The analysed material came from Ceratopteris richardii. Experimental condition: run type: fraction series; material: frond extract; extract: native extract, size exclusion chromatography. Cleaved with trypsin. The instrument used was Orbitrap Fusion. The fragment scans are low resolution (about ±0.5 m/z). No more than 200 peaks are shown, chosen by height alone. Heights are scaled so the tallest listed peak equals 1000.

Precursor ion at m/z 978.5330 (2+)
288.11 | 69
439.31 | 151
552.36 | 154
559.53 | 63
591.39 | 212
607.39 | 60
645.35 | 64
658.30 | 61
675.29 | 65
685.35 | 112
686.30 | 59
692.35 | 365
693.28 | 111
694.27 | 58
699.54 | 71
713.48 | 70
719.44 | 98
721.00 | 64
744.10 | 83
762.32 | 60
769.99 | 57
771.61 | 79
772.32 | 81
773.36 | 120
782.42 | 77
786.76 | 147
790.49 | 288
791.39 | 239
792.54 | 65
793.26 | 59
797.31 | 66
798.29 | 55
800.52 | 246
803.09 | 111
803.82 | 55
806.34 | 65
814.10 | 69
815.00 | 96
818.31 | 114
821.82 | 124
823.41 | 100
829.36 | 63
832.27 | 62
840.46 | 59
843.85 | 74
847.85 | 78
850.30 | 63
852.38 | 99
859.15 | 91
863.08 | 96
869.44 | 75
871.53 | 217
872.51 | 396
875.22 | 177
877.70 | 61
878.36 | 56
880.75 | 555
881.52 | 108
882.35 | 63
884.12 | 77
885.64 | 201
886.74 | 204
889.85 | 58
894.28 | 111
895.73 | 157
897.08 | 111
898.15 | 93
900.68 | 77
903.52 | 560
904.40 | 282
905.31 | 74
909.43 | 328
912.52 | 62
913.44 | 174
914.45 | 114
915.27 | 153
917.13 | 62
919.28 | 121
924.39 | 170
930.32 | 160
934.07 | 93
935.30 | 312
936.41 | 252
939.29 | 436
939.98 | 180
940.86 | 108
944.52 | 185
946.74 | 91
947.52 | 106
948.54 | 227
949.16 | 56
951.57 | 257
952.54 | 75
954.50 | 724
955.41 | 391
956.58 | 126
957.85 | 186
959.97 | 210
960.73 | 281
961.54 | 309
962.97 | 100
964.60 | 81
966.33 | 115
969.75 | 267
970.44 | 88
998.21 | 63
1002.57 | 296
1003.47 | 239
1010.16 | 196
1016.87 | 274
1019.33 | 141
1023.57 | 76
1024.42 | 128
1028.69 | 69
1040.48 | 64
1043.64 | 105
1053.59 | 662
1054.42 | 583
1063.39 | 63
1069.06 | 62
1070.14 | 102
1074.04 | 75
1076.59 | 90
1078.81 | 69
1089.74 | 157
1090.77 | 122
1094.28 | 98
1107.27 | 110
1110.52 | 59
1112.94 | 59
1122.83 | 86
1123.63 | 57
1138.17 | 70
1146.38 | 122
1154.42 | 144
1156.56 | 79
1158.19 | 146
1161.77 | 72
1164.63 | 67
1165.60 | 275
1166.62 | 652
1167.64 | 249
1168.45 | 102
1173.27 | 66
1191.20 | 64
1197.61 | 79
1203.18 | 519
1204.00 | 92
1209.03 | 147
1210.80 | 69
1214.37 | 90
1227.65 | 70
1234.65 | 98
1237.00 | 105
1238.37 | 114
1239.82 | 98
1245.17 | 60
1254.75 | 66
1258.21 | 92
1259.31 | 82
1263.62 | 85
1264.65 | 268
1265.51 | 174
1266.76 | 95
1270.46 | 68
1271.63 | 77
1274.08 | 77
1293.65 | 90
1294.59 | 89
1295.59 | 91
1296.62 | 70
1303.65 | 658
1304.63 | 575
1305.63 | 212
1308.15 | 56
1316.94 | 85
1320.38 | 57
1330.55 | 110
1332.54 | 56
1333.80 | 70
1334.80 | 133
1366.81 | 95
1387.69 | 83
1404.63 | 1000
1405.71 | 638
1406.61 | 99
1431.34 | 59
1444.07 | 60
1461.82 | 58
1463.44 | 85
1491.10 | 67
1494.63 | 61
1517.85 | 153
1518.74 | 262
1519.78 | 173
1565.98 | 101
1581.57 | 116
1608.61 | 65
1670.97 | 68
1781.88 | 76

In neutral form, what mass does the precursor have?
1955.051 Da = 2 × (m/z − 1.00728).

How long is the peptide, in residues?
Length: 17 residues.

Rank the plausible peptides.
PVNQITHLVYVTSSEIR, probability 0.99

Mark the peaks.
y2: 288.11
b4: 439.31
b5: 552.36
y5: 591.39
y6-NH3: 675.29
y6: 692.35
y6 M+1: 693.28
a7: 762.32
b7-H2O: 772.32
b7-NH3 or y7-H2O: 773.36
b7: 790.49
y7: 791.39
y7 M+1: 792.54
y14^2: 823.41
y15^2: 880.75
b8: 903.52
b8 M+1: 904.40
y8: 954.50
y8 M+1: 955.41
precursor-H2O^2: 969.75
b9: 1002.57
b9 M+1: 1003.47
y9: 1053.59
b10: 1165.60
y10: 1166.62
y10 M+1: 1167.64
b11: 1264.65
b11 M+1: 1265.51
y11: 1303.65
y11 M+1: 1304.63
y12-NH3: 1387.69
y12: 1404.63
y12 M+1: 1405.71
y13: 1517.85
b16: 1781.88

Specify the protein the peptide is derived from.
Chalcone synthase (KP509_37G035600, A0A8T2Q6T4), residues 143 to 159.